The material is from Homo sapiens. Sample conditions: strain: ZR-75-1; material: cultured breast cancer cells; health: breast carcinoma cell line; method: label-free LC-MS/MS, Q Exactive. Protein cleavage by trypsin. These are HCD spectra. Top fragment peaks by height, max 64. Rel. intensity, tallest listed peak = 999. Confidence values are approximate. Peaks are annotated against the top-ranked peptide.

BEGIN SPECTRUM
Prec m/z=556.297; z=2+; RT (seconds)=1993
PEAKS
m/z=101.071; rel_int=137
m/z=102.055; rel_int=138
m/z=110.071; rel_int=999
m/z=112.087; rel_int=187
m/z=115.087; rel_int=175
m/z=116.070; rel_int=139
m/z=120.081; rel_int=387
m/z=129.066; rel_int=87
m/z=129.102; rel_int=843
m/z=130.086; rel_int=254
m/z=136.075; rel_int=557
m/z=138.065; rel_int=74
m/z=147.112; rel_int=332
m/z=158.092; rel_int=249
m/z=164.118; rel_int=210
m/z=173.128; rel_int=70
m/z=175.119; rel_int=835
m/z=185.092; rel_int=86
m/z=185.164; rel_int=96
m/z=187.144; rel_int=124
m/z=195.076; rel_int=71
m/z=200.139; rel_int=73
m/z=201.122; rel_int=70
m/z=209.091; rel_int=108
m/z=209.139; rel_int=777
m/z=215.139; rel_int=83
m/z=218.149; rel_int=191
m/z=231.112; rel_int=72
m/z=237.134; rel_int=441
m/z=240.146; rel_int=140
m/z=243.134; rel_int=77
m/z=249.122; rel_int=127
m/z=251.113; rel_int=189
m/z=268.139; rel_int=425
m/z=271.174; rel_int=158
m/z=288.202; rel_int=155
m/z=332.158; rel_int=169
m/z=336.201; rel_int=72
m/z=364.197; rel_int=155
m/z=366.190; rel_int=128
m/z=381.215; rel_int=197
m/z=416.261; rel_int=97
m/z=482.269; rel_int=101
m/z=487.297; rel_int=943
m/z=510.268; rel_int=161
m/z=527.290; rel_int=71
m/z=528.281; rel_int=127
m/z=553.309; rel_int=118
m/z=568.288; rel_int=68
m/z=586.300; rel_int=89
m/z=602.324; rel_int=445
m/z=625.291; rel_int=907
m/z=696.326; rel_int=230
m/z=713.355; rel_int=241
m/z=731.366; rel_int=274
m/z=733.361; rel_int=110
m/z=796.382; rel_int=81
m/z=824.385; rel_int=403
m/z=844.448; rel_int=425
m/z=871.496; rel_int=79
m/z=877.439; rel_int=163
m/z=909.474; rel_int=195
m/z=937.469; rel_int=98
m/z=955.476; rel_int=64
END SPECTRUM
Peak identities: immonium Q at 101.071, immonium E at 102.055, immonium R-NH3 at 112.087, y1-NH3 at 158.092, y1 at 175.119, int. LE-CO at 215.139, a2 at 240.146, int. LE at 243.134, b2-NH3 at 251.113, b2 at 268.139, y2-NH3 at 271.174, y2 at 288.202, b3-NH3 at 364.197, y6++ at 366.190, y3 at 416.261, a4 at 482.269, y4 at 487.297, b4 at 510.268, y5 at 602.324, b5 at 625.291, b6 at 696.326, y6-H2O at 713.355, y6 at 731.366, b7 at 824.385, y7 at 844.448, a8 at 909.474, b8 at 937.469
Top hit: [-17.0265]-QRLEDAQLR
Match confidence: almost certain
Other contenders: -
Mods: cyclisation to pyroglutamate on the N-terminus | Elemental formula: C46H78N16O16 | Backbone bonds with an ion: 7 of 8 | Protein: Protein WWC3 (WWC3, Q9ULE0) | Residues: 1119-1127 | Neutral mass: 1110.579 Da | Stretches of unproven order: Q1-R2